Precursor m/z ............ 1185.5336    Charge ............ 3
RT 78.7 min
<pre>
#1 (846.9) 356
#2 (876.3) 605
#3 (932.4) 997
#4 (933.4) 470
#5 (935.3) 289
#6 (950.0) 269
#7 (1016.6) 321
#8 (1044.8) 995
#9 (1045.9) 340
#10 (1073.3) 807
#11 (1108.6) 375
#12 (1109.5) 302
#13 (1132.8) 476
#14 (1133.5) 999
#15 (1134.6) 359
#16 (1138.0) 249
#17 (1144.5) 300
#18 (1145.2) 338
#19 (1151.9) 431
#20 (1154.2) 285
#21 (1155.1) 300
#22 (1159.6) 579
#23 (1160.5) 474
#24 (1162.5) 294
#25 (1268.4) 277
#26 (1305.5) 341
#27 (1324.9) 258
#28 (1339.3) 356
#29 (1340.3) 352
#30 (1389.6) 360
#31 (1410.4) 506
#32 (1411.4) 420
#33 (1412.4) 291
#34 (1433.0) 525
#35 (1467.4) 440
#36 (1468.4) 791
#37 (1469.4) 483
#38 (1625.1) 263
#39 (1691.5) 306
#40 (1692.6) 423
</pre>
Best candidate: [Carbamidomethyl]-AHC[Carbamidomethyl]LSEVEHDTMPADLPAIAADFVEDQEVC[Carbamidomethyl]K
How sure: 0.15
Next best: AHC[Carbamidomethyl]LSEVEH[Carbamidomethyl]DTMPADLPAIAADFVEDQEVC[Carbamidomethyl]K (0.05); AH[Carbamidomethyl]C[Carbamidomethyl]LSEVEHDTMPADLPAIAADFVEDQEVC[Carbamidomethyl]K (0.05); other (0.75)
Annotated peaks for the leading candidate:
<pre>
#1 (846.9) 356 [y15++]
#2 (876.3) 605 [b15++]
#3 (932.4) 997 [b16++]
#4 (933.4) 470 [unknown]
#5 (935.3) 289 [unknown]
#6 (950.0) 269 [unknown]
#7 (1016.6) 321 [b18++]
#8 (1044.8) 995 [y19++]
#9 (1045.9) 340 [unknown]
#10 (1073.3) 807 [b19++]
#11 (1108.6) 375 [b20++]
#12 (1109.5) 302 [unknown]
#13 (1132.8) 476 [unknown]
#14 (1133.5) 999 [unknown]
#15 (1134.6) 359 [unknown]
#16 (1138.0) 249 [unknown]
#17 (1144.5) 300 [b21++]
#18 (1145.2) 338 [unknown]
#19 (1151.9) 431 [unknown]
#20 (1154.2) 285 [unknown]
#21 (1155.1) 300 [unknown]
#22 (1159.6) 579 [unknown]
#23 (1160.5) 474 [unknown]
#24 (1162.5) 294 [unknown]
#25 (1268.4) 277 [y10]
#26 (1305.5) 341 [unknown]
#27 (1324.9) 258 [b24++]
#28 (1339.3) 356 [y11]
#29 (1340.3) 352 [y11 13C]
#30 (1389.6) 360 [b25++]
#31 (1410.4) 506 [y12]
#32 (1411.4) 420 [y12 13C]
#33 (1412.4) 291 [unknown]
#34 (1433.0) 525 [unknown]
#35 (1467.4) 440 [b12]
#36 (1468.4) 791 [unknown]
#37 (1469.4) 483 [unknown]
#38 (1625.1) 263 [b29++]
#39 (1691.5) 306 [y15]
#40 (1692.6) 423 [unknown]
</pre>

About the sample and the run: Sample details: material: liver. Digested with trypsin. Fragmentation | CID. The fragment scans are low resolution (about ±0.5 m/z).